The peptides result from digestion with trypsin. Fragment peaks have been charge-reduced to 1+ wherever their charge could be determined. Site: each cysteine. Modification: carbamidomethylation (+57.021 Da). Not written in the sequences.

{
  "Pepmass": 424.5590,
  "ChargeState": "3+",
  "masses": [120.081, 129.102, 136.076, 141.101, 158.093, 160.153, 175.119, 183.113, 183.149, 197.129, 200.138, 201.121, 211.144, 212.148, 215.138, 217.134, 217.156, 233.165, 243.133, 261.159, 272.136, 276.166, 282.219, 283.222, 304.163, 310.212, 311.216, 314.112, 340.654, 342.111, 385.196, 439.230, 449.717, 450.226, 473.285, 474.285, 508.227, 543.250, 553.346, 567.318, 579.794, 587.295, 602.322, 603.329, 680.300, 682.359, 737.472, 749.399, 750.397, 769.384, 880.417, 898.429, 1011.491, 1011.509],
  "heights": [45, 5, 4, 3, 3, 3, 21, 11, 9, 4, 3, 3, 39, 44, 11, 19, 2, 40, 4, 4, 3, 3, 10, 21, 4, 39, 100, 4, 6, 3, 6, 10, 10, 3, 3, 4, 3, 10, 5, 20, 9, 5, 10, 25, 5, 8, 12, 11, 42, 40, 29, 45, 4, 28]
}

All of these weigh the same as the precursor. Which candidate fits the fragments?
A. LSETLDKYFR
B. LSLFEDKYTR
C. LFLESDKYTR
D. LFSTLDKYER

Which one? C, LFLESDKYTR.

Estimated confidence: 99%
Identified fragments:
mz,ion
175.119,y1
276.166,y2
439.230,y3
682.359,y5
769.384,y6
385.196,y6++
898.429,y7
449.717,y7++
1011.509,y8
579.794,y9++
261.159,b2
158.093,y1-NH3
880.417,y7-H2O
233.165,a2
120.081,immonium F
136.076,immonium Y